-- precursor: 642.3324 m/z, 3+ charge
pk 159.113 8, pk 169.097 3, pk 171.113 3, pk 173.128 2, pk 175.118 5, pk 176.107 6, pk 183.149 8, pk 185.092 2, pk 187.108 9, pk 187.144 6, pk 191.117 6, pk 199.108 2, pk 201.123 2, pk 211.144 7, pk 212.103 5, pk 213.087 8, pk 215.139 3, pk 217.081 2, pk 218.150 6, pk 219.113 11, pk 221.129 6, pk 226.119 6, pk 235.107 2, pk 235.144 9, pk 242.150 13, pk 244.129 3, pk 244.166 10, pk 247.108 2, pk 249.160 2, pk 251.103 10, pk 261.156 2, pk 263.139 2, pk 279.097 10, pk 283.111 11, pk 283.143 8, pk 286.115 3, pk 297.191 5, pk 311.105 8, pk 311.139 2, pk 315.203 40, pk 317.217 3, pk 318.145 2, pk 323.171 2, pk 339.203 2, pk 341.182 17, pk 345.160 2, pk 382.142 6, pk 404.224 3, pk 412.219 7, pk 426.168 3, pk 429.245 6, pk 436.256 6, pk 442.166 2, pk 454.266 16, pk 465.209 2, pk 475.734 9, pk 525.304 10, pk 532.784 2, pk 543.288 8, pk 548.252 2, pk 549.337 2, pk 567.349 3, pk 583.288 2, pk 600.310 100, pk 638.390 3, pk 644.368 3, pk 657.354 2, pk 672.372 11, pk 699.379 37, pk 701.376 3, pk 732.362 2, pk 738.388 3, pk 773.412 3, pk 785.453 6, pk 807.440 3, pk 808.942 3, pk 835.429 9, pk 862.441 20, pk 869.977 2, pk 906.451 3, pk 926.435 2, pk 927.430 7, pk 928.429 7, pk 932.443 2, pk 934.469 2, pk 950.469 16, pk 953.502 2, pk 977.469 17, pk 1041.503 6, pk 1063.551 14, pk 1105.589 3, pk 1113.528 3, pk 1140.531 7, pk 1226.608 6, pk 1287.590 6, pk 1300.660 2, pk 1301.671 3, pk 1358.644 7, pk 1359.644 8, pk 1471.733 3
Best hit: IPDKLAFYDYVGNNPAK [99%]
Calculated monoisotopic mass: 1923.9731 Da
Precursor error: +1.2 ppm
Bond coverage: 14 of 16
Observed mass: 1923.975 Da
Order not shown by the fragments: D3-K4, A16-K17
Peak identities:
- int PA, 169.097
- a2, 183.149
- int PD-CO, 185.092
- int AF-CO, 191.117
- y2-NH3, 201.123
- b2, 211.144
- int NP, 212.103
- int PD, 213.087
- y2, 218.150
- int AF, 219.113
- int YV-CO, 235.144
- int DK, 244.129
- int YD-CO, 251.103
- int YV, 263.139
- int YD, 279.097
- int FY-CO, 283.143
- int GNN, 286.115
- y3-H2O, 297.191
- int FY, 311.139
- y3, 315.203
- int PDK, 341.182
- y4-NH3, 412.219
- int FYD, 426.168
- y4, 429.245
- b4-H2O, 436.256
- b4, 454.266
- int PDKLA, 525.304
- y5, 543.288
- b5-H2O, 549.337
- b5, 567.349
- y6-NH3, 583.288
- y6, 600.310
- b6, 638.390
- int PDKLAF, 672.372
- y7, 699.379
- b7, 785.453
- y8, 862.441
- y16++, 906.451
- y9, 977.469
- b9, 1063.551
- y10, 1140.531
- b10, 1226.608
- y11, 1287.590
- y12, 1358.644
- y12 iso1, 1359.644
- y13, 1471.733

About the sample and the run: Protease: trypsin. Spectra from Q Exactive.